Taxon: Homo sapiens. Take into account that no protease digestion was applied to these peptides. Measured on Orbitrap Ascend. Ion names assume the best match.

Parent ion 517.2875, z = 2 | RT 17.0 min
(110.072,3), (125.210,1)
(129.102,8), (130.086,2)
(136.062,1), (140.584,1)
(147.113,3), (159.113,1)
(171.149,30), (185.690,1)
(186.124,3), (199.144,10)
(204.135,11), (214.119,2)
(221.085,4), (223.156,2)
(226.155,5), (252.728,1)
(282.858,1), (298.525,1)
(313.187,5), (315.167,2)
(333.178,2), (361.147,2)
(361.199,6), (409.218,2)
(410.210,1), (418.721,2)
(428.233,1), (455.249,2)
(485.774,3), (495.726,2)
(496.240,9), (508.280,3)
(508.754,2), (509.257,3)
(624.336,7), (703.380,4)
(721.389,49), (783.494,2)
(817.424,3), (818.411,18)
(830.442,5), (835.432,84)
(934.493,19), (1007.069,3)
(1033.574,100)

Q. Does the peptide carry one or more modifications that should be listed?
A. No, nothing to report.

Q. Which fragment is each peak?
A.
129.10 y1-H2O
130.09 y1-NH3
147.11 y1
171.15 a2
186.12 y2-H2O
199.14 b2
204.14 y2
214.12 internal-VN
226.16 internal-PK
313.19 b3
315.17 y3-H2O
333.18 y3
361.20 y6 2+
409.22 y7-H2O 2+
496.24 y4
508.28 precursor-H2O 2+
624.34 y5
703.38 y6-H2O
721.39 y6
817.42 y7-H2O
818.41 y7-NH3
830.44 b7
835.43 y7
934.49 y8
1033.57 precursor

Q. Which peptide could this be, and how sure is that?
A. VVNPKYEGK [almost certain, 99%]